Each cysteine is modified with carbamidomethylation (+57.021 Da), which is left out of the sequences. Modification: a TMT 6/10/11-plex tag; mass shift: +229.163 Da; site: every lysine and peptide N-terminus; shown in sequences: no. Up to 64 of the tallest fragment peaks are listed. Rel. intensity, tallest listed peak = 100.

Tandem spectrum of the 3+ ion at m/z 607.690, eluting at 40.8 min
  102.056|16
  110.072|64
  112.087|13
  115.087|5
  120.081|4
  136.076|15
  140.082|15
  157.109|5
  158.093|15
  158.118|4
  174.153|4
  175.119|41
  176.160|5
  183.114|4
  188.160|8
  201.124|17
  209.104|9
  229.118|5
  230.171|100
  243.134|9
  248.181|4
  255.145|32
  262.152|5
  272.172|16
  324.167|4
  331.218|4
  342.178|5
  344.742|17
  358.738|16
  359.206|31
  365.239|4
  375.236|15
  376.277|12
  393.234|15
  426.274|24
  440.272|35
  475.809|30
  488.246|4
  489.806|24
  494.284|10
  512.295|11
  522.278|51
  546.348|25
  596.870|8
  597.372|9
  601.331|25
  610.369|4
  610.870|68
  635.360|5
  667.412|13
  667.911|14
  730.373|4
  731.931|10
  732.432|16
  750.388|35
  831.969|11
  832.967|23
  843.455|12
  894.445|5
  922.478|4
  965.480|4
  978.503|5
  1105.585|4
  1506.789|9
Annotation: 175.119 [y1 +R], 272.172 [y2 +P], 488.246 [y4 +Q(+0.98)S], 601.331 [y5 +L], 730.373 [y6 +E], 843.455 [y7 +L], 1105.585 [y9 +YV], 358.738 [b2++ +EK], 440.272 [b3++ +Y], 489.806 [b4++ +V], 546.348 [b5++ +L], 610.870 [b6++ +E], 667.412 [b7++ +L], 731.931 [b8++ +Q(+0.98)], 157.109 [y1-H2O], 158.093 [y1-NH3], 255.145 [y2-NH3], 342.178 [y3-NH3], 331.218 [a1], 102.056 [imm(E)], 112.087 [imm(R-NH3)], 136.076 [imm(Y)], 230.171 [tag ion], 667.911 [b7++ iso1], 732.432 [b8++ iso1]
Peptide call: EKYVLELQ(+0.98)SPR
Match probability: 99%
Mods: deamidation on Q8; Theoretical neutral mass: 1820.0449 Da; Intensity explained: 51%; Backbone bonds with an ion: 9 of 10; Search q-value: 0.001; Residues whose order the peaks leave open: E1-K2

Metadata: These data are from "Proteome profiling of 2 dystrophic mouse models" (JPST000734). Taxon: Mus musculus. The sample: strain: C57BL/6 background; material: tibialis anterior muscle; health: mixed: healthy and Duchenne muscular dystrophy models; time: 80 weeks of age; multiplexed genotypes: wild type, mdx, mdx52 (3 mice each); fraction: IEF fraction 67. Enzymatic digestion was performed using trypsin. Which instrument and fragmentation? Q Exactive and HCD.